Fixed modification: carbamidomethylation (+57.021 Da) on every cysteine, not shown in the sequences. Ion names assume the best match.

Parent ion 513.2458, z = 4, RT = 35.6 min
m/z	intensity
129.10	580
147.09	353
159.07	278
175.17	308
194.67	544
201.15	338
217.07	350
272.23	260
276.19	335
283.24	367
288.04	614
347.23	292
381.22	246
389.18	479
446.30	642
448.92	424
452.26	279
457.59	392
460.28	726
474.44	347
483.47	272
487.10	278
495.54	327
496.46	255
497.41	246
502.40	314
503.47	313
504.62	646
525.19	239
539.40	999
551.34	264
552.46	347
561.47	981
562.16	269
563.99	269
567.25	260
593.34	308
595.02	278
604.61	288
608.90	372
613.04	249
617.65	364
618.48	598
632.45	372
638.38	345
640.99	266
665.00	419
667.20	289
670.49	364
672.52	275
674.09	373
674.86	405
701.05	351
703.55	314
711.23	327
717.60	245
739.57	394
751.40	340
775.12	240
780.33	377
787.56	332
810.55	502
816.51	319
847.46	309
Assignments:
y1 +R: 175.17
y2 +L: 288.04
y3 +T: 389.18
y4 +G: 446.30
y6 +AD: 632.45
y7 +A: 703.55
y8 +I: 816.51
y13++: 670.49
b8: 711.23
b13++: 617.65
b12++ or y5: 561.47
Top hit: GGHGEGSESADHLIAADGTLR
Probability correct: 99%
Could also be: none
Molecular formula: C83H132N28O33
Monoisotopic mass: 2048.9512 Da
Precursor mass error: +1.4 ppm
Intensity explained: 21%
Protein: hydroxymethylpyrimidine kinase (thiD, A0A2N9AJC6)
Position in protein: 177-197
Neutral mass: 2048.954 Da
Order taken from the database: G1-E8, S9-L13, A16-D17

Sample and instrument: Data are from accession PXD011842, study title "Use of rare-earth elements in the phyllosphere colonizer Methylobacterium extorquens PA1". This one is from Methylorubrum extorquens PA1. Cells lysed in 8 M urea by sonication, reduced with TCEP, alkylated with iodoacetamide, trypsin-digested, C18-desalted; nanoLC on a 50 cm EASY-Spray C18 column, Orbitrap Fusion DDA top-speed with HCD and ion-trap MS2. Sample conditions: strain: PA1; material: bacterial cells. The protein sample was treated with trypsin for digestion. Instrument = Orbitrap Fusion; fragmentation = HCD. Expect fragment mass errors of up to 0.5 m/z.